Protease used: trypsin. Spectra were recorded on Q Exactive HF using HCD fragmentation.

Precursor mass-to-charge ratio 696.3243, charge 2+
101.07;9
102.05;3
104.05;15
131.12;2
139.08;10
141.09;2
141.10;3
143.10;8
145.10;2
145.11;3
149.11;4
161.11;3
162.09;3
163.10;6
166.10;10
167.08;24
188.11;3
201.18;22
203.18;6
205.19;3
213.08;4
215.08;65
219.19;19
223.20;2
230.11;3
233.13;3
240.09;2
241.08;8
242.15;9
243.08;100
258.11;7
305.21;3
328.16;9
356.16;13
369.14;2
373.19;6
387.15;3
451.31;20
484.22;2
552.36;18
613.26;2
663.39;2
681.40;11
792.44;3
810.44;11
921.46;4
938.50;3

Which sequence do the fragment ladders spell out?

With m/z 696.3243 and charge 2+, the precursor has a neutral mass of 1390.634 Da.

y series, read from the C-terminus, starting from water plus a proton (19.018):
y1 451.31: +432.29 = K(+304.21)
y2 552.36: +101.05 = T
y3 681.40: +129.04 = E
y4 810.44: +129.04 = E
y5 938.50: +128.06 = Q
Delta (MH+ - last y): 453.14 = an unresolved gap

Result: {453.14}QEETK[+304.2054], incomplete where a mass is shown.

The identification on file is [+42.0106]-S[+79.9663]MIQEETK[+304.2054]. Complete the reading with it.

Gap 453.14 -> [+42.0106]-S[+79.9663]MI (453.133)
Its calculated mass is 1390.636 Da, and the precursor gives 1390.634.

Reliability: confident
Explained peaks: b2-H3PO4+ 243.08; y1+ 451.31; y2+ 552.36; immonium M 104.05; b3-H3PO4+ 356.16; y4+ 810.44; y3+ 681.40; immonium Q 101.07; internal-IQ 242.15; internal-QE 258.11; internal-MIQ 373.19; y5-NH3+ 921.46; whole tag 305.21; immonium E 102.05; y4-H2O+ 792.44; y5+ 938.50; internal-QEE 387.15; internal-QE-CO 230.11; internal-QEE-H2O 369.14; b4-H3PO4+ 484.22; y3-H2O+ 663.39; internal-QE-H2O 240.09; b5-H3PO4+ 613.26